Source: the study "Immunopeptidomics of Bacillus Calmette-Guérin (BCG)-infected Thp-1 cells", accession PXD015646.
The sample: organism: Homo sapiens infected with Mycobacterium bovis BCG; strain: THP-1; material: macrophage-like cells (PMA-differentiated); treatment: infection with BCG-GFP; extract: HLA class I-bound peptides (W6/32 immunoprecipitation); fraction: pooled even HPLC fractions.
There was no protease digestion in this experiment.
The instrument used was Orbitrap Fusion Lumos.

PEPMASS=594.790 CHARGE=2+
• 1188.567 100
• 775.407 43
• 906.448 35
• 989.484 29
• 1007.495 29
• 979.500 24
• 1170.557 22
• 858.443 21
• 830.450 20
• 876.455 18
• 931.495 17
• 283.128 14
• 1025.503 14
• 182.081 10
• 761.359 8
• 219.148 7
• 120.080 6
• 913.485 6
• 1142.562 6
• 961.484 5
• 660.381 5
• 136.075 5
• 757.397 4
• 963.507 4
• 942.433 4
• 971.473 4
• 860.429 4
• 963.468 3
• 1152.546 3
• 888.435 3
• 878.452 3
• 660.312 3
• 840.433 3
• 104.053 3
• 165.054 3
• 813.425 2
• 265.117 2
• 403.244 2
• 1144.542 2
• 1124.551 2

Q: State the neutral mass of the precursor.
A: Evaluating 2 × (m/z − 1.00728) gives 1187.565 Da.

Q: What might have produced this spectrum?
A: FVRKEDMTY
Match confidence: firm

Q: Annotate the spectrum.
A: 182.081 y1 | 283.128 y2 | 942.433 y7 | 403.244 b3 | 660.381 b5 | 775.407 b6 | 906.448 b7 | 1007.495 b8 | 265.117 y2-H2O | 757.397 b6-H2O | 888.435 b7-H2O | 989.484 b8-H2O | 219.148 a2 | 878.452 a7 | 979.500 a8 | 1188.567 precursor | 104.053 imm M | 120.080 imm F | 136.075 imm Y

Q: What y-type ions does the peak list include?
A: y1, y2 and y7.

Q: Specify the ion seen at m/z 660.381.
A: The peak at m/z 660.381 is b5: the first 5 residues (FVRKE), charge 1+.

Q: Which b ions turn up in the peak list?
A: b3, b5, b6, b7 and b8.

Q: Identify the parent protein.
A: Serine/arginine-rich splicing factor 1 (SRSF1, Q07955, Homo sapiens), residues 162 to 170.